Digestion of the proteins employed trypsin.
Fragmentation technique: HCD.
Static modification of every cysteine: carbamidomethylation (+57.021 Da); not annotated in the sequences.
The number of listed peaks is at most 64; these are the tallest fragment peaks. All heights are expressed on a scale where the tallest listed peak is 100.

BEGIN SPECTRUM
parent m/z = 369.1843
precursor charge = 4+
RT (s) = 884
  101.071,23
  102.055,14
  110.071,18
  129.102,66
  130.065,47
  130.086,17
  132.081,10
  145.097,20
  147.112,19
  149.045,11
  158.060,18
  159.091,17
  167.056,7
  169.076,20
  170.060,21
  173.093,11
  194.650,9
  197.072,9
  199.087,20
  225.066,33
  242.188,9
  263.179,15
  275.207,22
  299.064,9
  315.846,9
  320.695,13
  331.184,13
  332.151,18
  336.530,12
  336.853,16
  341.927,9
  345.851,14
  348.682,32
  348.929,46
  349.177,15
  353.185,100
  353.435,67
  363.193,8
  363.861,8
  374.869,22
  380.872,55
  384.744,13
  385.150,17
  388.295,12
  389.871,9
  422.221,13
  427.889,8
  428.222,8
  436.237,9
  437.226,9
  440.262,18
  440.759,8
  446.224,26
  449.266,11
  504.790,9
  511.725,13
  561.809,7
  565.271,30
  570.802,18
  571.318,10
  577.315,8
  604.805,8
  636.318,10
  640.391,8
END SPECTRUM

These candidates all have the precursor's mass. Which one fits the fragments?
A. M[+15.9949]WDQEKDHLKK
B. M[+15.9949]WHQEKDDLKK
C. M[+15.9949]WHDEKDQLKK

The answer is M[+15.9949]WDQEKDHLKK, option A.

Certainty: 0.99
Annotated peaks:
m/z 101.071: immonium Q
m/z 102.055: immonium E
m/z 110.071: immonium H
m/z 129.102: y1-H2O
m/z 130.086: y1-NH3
m/z 147.112: y1
m/z 159.091: immonium W
m/z 194.650: y3^2
m/z 263.179: y4^2
m/z 275.207: y2
m/z 320.695: y5^2
m/z 353.185: parent-CH4SO^4
m/z 353.435: parent-CH4SO^4+i
m/z 380.872: y9^3
m/z 384.744: y6^2
m/z 385.150: b3-CH4SO
m/z 388.295: y3
m/z 440.262: y7-H2O^2
m/z 449.266: y7^2
m/z 561.809: y9-H2O^2
m/z 570.802: y9^2